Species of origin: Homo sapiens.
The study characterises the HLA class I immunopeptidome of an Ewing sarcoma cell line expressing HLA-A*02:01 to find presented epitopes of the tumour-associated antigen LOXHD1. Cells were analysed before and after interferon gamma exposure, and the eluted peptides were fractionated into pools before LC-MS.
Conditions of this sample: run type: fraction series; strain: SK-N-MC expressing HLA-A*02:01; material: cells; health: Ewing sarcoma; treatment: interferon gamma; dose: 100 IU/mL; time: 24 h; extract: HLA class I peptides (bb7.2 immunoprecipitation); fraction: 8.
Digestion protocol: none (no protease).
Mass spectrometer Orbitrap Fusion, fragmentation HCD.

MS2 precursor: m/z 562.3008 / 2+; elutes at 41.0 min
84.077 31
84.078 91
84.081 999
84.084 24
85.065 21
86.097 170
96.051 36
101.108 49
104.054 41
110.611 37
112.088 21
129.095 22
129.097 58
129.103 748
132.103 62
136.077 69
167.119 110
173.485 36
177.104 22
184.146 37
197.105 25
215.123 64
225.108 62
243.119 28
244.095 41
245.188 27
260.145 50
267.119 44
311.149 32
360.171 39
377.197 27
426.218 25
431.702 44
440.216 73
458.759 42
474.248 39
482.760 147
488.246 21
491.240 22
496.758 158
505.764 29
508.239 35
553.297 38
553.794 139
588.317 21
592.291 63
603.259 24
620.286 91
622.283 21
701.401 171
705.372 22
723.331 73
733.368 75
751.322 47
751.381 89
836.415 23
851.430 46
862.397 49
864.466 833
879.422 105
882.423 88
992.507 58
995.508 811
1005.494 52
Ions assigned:
ion	m/z
Imm-K-NH3	84.081
Imm-L/I	86.097
a1	101.108
Imm-M	104.054
Imm-R-NH3	112.088
y1	132.103
Imm-Y	136.077
b2-NH3	243.119
NE internal	244.095
y2	245.188
b2	260.145
YGR internal	377.197
b7-NH3(2+)	431.702
b7(2+)	440.216
b8-NH3(2+)	488.246
YGRN internal	491.240
b8(2+)	496.758
MYGR internal	508.239
prec-H2O(2+)	553.297
prec-NH3(2+)	553.794
y6	701.401
a7	851.430
b7-NH3	862.397
y7	864.466
b7	879.422
b8	992.507
y8	995.508
Leading candidate: KMYGRNELI
How sure: 99%
Other candidates: -
Molecular formula: C49H82N14O14S
Monoisotopic mass: 1122.5856 Da
Error: +1.3 ppm
Intensity explained: 63%
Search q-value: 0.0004
Neutral mass: 1122.587 Da